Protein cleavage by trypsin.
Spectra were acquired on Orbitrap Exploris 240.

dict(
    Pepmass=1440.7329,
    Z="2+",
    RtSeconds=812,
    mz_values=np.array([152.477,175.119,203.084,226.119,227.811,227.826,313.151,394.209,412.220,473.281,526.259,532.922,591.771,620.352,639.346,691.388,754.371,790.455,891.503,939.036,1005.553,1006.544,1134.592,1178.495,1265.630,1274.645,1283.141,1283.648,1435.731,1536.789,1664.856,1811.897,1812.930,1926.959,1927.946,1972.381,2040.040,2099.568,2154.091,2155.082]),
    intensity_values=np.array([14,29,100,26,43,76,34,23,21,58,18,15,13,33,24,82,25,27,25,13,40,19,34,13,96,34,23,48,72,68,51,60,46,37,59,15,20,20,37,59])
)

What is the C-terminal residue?
R = arginine.

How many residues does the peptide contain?
Number of residues: 26.

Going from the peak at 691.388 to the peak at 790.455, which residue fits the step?
With a residue mass of 99.068, valine (V) matches the gap of 99.067.

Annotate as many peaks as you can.
- 175.119: y(1)
- 226.119: int(PQ)
- 313.151: int(PQS)
- 412.220: int(PQSV)
- 473.281: y(4)
- 526.259: int(PQSVN)
- 620.352: y(5)
- 639.346: int(PQSVNL)
- 691.388: y(6)
- 790.455: y(7)
- 891.503: y(8)
- 1005.553: y(9)
- 1134.592: y(10)
- 1265.630: y(11)
- 1274.645: y(23)-NH3^2
- 1283.141: y(23)^2
- 1283.648: y(23)^2+i
- 1435.731: y(13)
- 1536.789: y(14)
- 1664.856: y(15)
- 1811.897: y(16)
- 1926.959: y(17)
- 2040.040: y(18)
- 2154.091: y(19)
- 2155.082: y(19)+i

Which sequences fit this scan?
ITTPQSVNLDFQTGIMENTVAFANLR, very high, 99%